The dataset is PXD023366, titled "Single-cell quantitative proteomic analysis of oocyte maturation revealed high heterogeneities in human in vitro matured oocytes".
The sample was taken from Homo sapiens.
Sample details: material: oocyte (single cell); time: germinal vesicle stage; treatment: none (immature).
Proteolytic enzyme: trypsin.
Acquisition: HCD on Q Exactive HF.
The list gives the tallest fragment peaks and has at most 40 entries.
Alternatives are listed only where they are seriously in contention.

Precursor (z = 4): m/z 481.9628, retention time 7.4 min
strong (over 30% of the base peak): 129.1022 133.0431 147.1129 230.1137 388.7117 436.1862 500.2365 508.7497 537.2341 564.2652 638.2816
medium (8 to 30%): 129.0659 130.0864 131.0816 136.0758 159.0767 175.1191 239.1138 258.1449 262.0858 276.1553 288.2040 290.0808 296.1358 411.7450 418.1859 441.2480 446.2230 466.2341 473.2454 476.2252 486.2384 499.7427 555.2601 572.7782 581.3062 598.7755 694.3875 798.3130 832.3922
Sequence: GTHTGERPYQC[+57.0215]TTC[+57.0215]EK
Probability correct: 99%
Alternatives: none close
Chemical formula: C77H121N25O29S2
Mass error: +0.9 ppm
Intensity explained: 60%
Bonds covered: 9 of 15
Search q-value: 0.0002
Source protein: Zinc finger protein 840 (ZNF840P, A6NDX5)
Organism: Homo sapiens
Neutral mass: 1923.822 Da
Identified fragments: y1-H2O 129.1022 | y1-NH3 130.0864 | a2 131.0816 | Imm-C(cam) 133.0431 | Imm-Y 136.0758 | y1 147.1129 | b2 159.0767 | internal-TH 239.1138 | y2-H2O 258.1449 | internal-C[+57.0215]T 262.0858 | y2 276.1553 | internal-C[+57.0215]E 290.0808 | b3 296.1358 | y3 436.1862 | b9(2+) 500.2365 | y4 537.2341 | b10-H2O(2+) 555.2601 | b10(2+) 564.2652 | y5 638.2816 | y6 798.3130